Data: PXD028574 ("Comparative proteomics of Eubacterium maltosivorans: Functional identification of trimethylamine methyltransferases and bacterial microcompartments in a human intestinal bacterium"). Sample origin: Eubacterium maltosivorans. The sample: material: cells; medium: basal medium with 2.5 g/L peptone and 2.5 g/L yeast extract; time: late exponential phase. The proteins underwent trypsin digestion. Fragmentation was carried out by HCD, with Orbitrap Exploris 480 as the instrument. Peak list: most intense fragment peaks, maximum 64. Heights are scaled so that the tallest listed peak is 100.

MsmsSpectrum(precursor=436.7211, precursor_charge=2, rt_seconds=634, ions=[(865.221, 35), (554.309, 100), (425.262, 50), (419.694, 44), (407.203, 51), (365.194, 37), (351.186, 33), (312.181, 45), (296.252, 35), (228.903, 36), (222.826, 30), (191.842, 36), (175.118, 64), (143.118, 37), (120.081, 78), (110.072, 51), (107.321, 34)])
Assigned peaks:
ion	m/z
y1 +R	175.12
y2 +H	312.18
y3 +L	425.26
y4 +E	554.31
y5²⁺ +F	351.19
Imm-H	110.07
Imm-F	120.08
Interpretation: NGFELHR
P(correct): 99%
Close rivals: none
Formula: C38H57N13O11; Calculated monoisotopic mass: 871.4300 Da; Matched intensity: 53%; Organism: Eubacterium maltosivorans